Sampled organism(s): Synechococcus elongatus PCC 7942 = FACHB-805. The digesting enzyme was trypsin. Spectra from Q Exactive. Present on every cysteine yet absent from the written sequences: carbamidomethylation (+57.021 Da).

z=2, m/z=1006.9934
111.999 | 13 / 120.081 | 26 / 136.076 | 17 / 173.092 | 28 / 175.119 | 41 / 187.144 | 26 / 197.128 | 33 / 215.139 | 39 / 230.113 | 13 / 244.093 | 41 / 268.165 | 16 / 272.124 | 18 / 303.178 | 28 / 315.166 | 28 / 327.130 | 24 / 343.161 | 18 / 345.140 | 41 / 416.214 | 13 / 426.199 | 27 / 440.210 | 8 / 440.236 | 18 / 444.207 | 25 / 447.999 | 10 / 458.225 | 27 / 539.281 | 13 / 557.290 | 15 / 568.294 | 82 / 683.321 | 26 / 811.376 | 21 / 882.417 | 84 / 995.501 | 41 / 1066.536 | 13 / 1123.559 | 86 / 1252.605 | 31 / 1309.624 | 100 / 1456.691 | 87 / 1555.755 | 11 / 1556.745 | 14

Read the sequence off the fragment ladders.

The precursor is at m/z 1006.9934, its charge is 2+, and its neutral mass is 2011.972 Da.

y series read C-terminus first; origin at water plus a proton (19.018):
y1 175.119: +156.101 = R
y2 303.178: +128.059 = Q
y3 440.236: +137.058 = H
y4 568.294: +128.058 = Q
y5 683.321: +115.027 = D
y6 811.376: +128.055 = Q
y7 882.417: +71.041 = A
y8 995.501: +113.084 = L/I
y9 1066.536: +71.035 = A
y10 1123.559: +57.023 = G
y11 1252.605: +129.046 = E
y12 1309.624: +57.019 = G
y13 1456.691: +147.067 = F
y14 1555.755: +99.064 = V
Spacing between the final y ion and MH+: 457.22 = an unresolved gap

For the b series, read from the N-terminus and start from a proton (1.007):
b2 215.139: +214.132 = a gap that fits L/I + T (order open)
b(n) 458.225: +243.086 = a gap that fits D + Q, or E + N, or G + W (order open)
b(n) 557.290: +99.065 = V

That gives [gap 214.132][gap 243.086]VFGEGALAQDQHQR; these steps do not settle the rest. Read L as L or I.

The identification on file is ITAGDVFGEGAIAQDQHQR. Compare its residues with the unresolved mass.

- IT: calculated 214.132, observed 214.132
- AGD: calculated 243.086, observed 243.086
Whole peptide: calculated 2011.971 Da, measured 2011.972.

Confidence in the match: 99%
Peak labels: 120.08 imm F, 173.09 TA internal, 175.12 y1, 187.14 a2, 197.13 b2-H2O, 215.14 b2, 230.11 TAG internal, 244.09 QD internal, 268.17 b3-H2O, 272.12 GDV internal, 303.18 y2, 343.16 AGDV internal, 345.14 TAGD internal, 440.21 b5-H2O, 440.24 y3, 458.23 b5, 539.28 b6-H2O, 557.29 b6, 568.29 y4, 683.32 y5, 811.38 y6, 882.42 y7, 995.50 y8, 1066.54 y9, 1123.56 y10, 1252.61 y11, 1309.62 y12, 1456.69 y13, 1555.76 y14, 1556.75 y14+i